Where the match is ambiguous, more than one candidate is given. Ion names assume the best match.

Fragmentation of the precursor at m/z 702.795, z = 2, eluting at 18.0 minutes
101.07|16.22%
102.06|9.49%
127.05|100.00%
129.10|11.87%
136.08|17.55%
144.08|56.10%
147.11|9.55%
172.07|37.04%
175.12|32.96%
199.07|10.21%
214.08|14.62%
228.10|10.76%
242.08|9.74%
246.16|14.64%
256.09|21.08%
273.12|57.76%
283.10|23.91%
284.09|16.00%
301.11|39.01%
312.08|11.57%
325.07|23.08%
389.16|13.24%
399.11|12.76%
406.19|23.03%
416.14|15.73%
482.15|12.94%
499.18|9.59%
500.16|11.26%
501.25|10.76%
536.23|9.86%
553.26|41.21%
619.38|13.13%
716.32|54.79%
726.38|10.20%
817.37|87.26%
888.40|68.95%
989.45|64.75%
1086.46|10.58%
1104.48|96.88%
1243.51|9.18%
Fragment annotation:
175.12  y1 +R
246.16  y2 +A
406.19  y3 +C[Carbamidomethyl]
553.26  y4 +F
716.32  y5 +Y
817.37  y6 +T
888.40  y7 +A
989.45  y8 +T
1104.48  y9 +D
172.07  b1 +[Carbamidomethyl]-N
301.11  b2 +E
416.14  b3 +D
389.16  y3-NH3
536.23  y4-NH3
1086.46  y9-H2O
283.10  b2-H2O
284.09  b2-NH3
399.11  b3-NH3
499.18  b4-H2O
500.16  b4-NH3
144.08  a1
273.12  a2
102.06  Imm-E
136.08  Imm-Y
Candidate: [Carbamidomethyl]-NEDTATYFC[Carbamidomethyl]AR (moderate, 70%); alternatively NE[Carbamidomethyl]DTATYFC[Carbamidomethyl]AR (very low, 15%)

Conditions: The proteins underwent trypsin digestion. Fragment spectra were generated by HCD and measured on Q Exactive HF.